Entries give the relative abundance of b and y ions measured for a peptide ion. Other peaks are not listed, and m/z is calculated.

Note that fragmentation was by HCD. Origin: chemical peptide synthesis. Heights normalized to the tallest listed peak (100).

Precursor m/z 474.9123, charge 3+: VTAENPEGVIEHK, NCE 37
147.113(22) <y1>
201.123(41) <b2>
263.653(2) <y4++>
272.160(3) <b3>
284.172(99) <y2>
341.698(1) <y6++>
401.203(10) <b4>
413.214(38) <y3>
454.745(58) <y8++>
511.767(7) <y9++>
515.246(31) <b5>
526.298(56) <y4>
612.299(6) <b6>
682.388(100) <y6>
798.363(2) <b8>
811.431(26) <y7>
908.484(83) <y8>
1022.527(12) <y9>
1151.569(5) <y10>

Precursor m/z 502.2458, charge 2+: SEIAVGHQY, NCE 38
182.081(4) <y1>
217.082(100) <b2>
310.140(13) <y2>
330.166(19) <b3>
401.203(5) <b4>
447.199(21) <y3>
500.271(1) <b5>
504.220(25) <y4>
603.289(18) <y5>
674.326(31) <y6>
787.410(9) <y7>

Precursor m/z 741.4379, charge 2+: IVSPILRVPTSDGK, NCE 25
147.113(4) <y1>
204.134(23) <y2>
213.160(17) <b2>
300.192(8) <b3>
319.161(1) <y3>
406.193(4) <y4>
591.846(44) <y11++>
604.294(15) <y6>
623.413(2) <b6>
635.362(100) <y12++>
684.896(14) <y13++>
703.362(4) <y7>
779.514(2) <b7>
859.463(4) <y8>
878.582(10) <b8>
972.547(4) <y9>
1076.683(2) <b10>
1085.631(2) <y10>
1182.684(18) <y11>
1269.716(25) <y12>
1278.742(20) <b12>
1335.763(4) <b13>

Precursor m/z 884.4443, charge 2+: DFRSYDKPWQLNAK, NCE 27
332.193(19) <y3>
445.277(12) <y4>
669.299(12) <b5>
775.873(13) <b12++>
784.326(65) <b6>
811.392(13) <b13++>
826.931(100) <y13++>
856.468(27) <y7>
912.421(26) <b7>
984.562(37) <y8>
1436.696(13) <b11>

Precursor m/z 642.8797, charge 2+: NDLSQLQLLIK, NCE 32
147.113(53) <y1>
230.077(100) <b2>
260.197(48) <y2>
343.161(58) <b3>
373.281(26) <y3>
430.193(9) <b4>
486.365(20) <y4>
528.345(2) <y9++>
558.252(3) <b5>
614.424(18) <y5>
671.336(5) <b6>
727.508(31) <y6>
799.394(3) <b7>
855.566(19) <y7>
912.479(6) <b8>
942.598(75) <y8>
1055.682(21) <y9>

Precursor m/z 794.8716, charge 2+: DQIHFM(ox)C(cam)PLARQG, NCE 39
244.093(100) <b2>
357.177(11) <b3>
360.199(14) <y3>
431.236(8) <y4>
494.236(29) <b4>
616.787(11) <y10++>
801.404(34) <y7>
948.439(8) <y8>
1095.507(13) <y9>

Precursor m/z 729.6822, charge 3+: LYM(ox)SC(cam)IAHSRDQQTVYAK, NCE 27
147.113(11) <y1>
218.150(7) <y2>
277.155(22) <b2>
381.213(12) <y3>
424.190(11) <b3>
598.307(11) <y10++>
666.836(15) <y11++>
702.355(27) <y12++>
758.897(17) <y13++>
784.337(2) <b6>
837.446(4) <y7>
838.912(21) <y14++>
854.383(5) <b14++>
882.428(83) <y15++>
903.917(10) <b15++>
952.473(3) <y8>
955.946(100) <y16++>
985.448(9) <b16++>
992.433(2) <b8>
1020.967(8) <b17++>
1037.478(12) <y17++>

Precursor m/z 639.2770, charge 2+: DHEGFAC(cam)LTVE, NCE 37
148.060(56) <y1>
247.129(41) <y2>
253.093(48) <b2>
329.135(12) <b6++>
348.177(1) <y3>
382.136(34) <b3>
409.150(7) <b7++>
439.157(26) <b4>
516.216(5) <b9++>
586.226(60) <b5>
657.263(100) <b6>
817.293(92) <b7>
930.377(21) <b8>
1031.425(7) <b9>

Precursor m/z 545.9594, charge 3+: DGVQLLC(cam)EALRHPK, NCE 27
147.113(10) <y1>
173.056(5) <b2>
191.116(3) <y3++>
244.166(7) <y2>
269.166(2) <y4++>
272.124(14) <b3>
400.183(3) <b4>
505.764(13) <y8++>
513.267(9) <b5>
562.306(36) <y9++>
618.848(57) <y10++>
682.877(100) <y11++>
732.411(10) <y12++>

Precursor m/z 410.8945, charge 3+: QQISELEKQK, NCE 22
147.113(2) <y1>
202.137(1) <y3++>
257.124(3) <b2>
266.658(1) <y4++>
275.171(1) <y2>
323.200(10) <y5++>
370.208(1) <b3>
387.721(5) <y6++>
403.266(3) <y3>
431.237(100) <y7++>
487.779(62) <y8++>
532.309(7) <y4>
542.785(6) <b9++>
551.809(3) <y9++>
586.283(2) <b5>
645.393(5) <y5>
774.436(2) <y6>
861.468(2) <y7>

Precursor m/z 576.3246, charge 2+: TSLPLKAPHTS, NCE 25
189.087(17) <b2>
207.098(10) <y2>
302.171(8) <b3>
344.156(4) <y3>
425.743(100) <y8++>
441.209(16) <y4>
473.279(25) <b9++>
482.285(19) <y9++>
512.246(9) <y5>
523.803(15) <b10++>
525.801(2) <y10++>
640.341(7) <y6>
711.440(5) <b7>
753.425(6) <y7>
850.478(90) <y8>
945.552(7) <b9>
963.562(2) <y9>

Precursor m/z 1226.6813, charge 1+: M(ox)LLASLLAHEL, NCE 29
374.211(17) <b3>
398.203(100) <y3>
445.248(20) <b4>
469.241(61) <y4>
532.280(20) <b5>
582.325(62) <y5>
645.364(43) <b6>
695.409(28) <y6>
758.448(35) <b7>
829.485(33) <b8>
853.478(48) <y8>
966.544(81) <b9>
966.562(81) <y9>